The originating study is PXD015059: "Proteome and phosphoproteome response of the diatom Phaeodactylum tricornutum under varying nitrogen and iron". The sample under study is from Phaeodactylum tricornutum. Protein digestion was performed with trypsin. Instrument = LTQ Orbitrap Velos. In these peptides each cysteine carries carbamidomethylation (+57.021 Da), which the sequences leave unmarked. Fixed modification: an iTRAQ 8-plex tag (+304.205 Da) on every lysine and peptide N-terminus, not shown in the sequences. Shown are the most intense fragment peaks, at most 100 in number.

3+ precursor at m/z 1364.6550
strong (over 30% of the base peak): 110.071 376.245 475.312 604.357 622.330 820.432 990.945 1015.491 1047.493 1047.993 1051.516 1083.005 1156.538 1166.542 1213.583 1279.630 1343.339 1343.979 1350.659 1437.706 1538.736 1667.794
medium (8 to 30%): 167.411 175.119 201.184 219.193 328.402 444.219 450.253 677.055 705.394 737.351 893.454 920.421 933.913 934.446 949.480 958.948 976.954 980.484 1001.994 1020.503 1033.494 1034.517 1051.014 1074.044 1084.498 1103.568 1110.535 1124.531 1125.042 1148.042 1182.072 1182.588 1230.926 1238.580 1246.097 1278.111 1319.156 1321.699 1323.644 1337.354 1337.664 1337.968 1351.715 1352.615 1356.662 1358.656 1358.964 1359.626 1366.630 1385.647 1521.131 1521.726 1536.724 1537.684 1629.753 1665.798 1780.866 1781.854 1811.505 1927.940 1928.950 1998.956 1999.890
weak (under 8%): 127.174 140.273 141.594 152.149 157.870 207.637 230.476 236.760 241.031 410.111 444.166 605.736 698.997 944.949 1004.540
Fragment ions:
ion	m/z
y(1)	175.119
y(3)	450.253
y(5)	622.330
y(6)	737.351
y(8)	893.454
y(9)	980.484
y(10)	1051.516
y(11)	1166.542
y(12)	1279.630
y(13)	1350.659
y(14)	1437.706
y(15)	1538.736
y(16)	1667.794
y(17)	1780.866
y(18)	1927.940
y(19)	1998.956
y(22)++	1182.072
y(23)++	1246.097
y(28)++	1536.724
b(1)	376.245
b(2)	475.312
b(3)	604.357
b(5)	820.432
b(6)	949.480
b(7)	1020.503
b(9)	1238.580
b(10)	1385.647
b(14)++	933.913
b(15)++	990.945
b(16)++	1047.493
b(17)++	1083.005
b(18)++	1156.538
y(10)-H2O	1033.494
y(15)-NH3	1521.726
b(18)-NH3++	1148.042
precursor-H2O+++	1358.656
precursor-NH3+++	1358.964
imm. H	110.071
b(16)++ 13C	1047.993
y(18) 13C	1928.950
Best match: AVETDEAM(ox)AFSEQHNLAFIETSALDASGVDTAFQR
Assignment confidence: 0.99
Alternative assignments: -
Modified residues: oxidation on M8
Elemental formula: C169[13C]7H271N46[15N]O63S
Error: +1.4 ppm
Bonds covered: 28 of 34
Protein: Uncharacterized protein (PTTT1_LOCUS17325, A0A8J9X3R6)
Position in protein: 134-168
Taxon: Phaeodactylum tricornutum
Neutral mass: 4090.943 Da